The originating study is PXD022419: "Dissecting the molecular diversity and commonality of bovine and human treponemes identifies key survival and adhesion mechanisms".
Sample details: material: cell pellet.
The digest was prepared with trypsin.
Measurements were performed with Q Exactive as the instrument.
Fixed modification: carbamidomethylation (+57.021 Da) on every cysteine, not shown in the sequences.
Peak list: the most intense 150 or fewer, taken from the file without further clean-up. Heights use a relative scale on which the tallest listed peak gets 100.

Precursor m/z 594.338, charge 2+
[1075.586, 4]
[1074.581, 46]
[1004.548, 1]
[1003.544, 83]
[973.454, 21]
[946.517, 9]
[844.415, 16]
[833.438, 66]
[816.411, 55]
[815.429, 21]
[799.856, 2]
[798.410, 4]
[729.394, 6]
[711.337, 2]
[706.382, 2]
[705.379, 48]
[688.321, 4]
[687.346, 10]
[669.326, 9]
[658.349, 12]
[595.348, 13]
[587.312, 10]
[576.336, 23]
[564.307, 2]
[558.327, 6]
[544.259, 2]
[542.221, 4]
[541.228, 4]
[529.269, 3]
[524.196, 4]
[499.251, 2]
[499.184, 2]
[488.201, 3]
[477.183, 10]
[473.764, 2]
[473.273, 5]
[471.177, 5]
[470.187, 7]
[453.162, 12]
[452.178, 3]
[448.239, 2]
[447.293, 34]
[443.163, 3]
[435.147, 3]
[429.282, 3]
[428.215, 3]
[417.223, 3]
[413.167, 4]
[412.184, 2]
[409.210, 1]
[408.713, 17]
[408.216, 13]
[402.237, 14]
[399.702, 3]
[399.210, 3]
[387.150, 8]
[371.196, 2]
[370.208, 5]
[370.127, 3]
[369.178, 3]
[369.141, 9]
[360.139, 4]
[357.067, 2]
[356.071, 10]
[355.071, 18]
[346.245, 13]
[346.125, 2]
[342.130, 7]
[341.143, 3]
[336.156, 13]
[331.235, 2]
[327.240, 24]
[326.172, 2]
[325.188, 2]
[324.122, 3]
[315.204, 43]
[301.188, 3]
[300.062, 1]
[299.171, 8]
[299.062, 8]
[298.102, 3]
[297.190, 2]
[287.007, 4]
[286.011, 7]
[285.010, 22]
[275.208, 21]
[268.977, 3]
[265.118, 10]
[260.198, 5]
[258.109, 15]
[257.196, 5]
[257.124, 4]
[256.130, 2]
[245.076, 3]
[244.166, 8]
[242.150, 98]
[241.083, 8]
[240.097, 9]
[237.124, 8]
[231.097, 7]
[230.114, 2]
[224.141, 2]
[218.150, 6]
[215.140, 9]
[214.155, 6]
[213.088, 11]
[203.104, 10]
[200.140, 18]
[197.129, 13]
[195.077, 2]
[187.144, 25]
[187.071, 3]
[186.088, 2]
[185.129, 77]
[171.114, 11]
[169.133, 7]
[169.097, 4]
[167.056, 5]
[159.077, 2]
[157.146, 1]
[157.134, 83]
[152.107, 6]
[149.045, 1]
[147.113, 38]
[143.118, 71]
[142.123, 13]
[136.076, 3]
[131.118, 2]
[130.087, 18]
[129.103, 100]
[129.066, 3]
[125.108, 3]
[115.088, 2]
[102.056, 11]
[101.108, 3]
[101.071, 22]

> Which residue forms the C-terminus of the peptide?
It is lysine (K).

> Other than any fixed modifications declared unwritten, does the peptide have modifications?
No, nothing to report.

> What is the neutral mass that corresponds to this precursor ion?
1186.661 Da = 2 × (m/z − 1.00728).

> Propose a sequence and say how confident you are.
{"LAGIQEETAKK": "99%"}

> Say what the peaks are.
101.071 imm Q | 101.108 imm K | 102.056 imm E | 129.066 int(AG) | 129.103 y1-H2O | 130.087 y1-NH3 | 143.118 int(GI-CO) | 147.113 y1 | 157.134 a2 | 171.114 int(GI) | 185.129 b2 | 200.140 int(AK) | 203.104 int(ET-CO) | 213.088 int(ET-H2O) | 214.155 a3 | 224.141 b3-H2O | 230.114 int(QE-CO) | 231.097 int(ET) | 240.097 int(QE-H2O) | 242.150 b3 | 257.196 y2-H2O | 258.109 int(QE) | 275.208 y2 | 299.171 int(GIQ) | 301.188 int(TAK) | 342.130 int(EET-H2O) | 346.245 y3 | 360.139 int(EET) | 369.141 int(QEE-H2O) | 370.208 int(AGIQ) | 371.196 int(IQE) | 387.150 int(QEE) | 408.216 y7-H2O²⁺ | 408.713 y7-NH3²⁺ | 409.210 y7-NH3²⁺ iso1 | 417.223 y7²⁺ | 428.215 int(GIQE) | 429.282 y4-H2O | 447.293 y4 | 473.764 y8²⁺ | 488.201 int(QEET) | 558.327 y5-H2O | 576.336 y5 | 705.379 y6 | 706.382 y6 iso1 | 815.429 y7-H2O | 816.411 y7-NH3 | 833.438 y7 | 946.517 y8 | 1003.544 y9 | 1004.548 y9 iso1 | 1074.581 y10 | 1075.586 y10 iso1
Further peaks fit a co-eluting peptide: LTEDAANASPAK/2 at m/z 594.30, with 215.140 b2 | 218.150 y2 | 315.204 y3 | 402.237 y4 | 473.273 y5 | 587.312 y6 | 658.349 y7 | 729.394 y8 | 844.415 y9 | 973.454 y10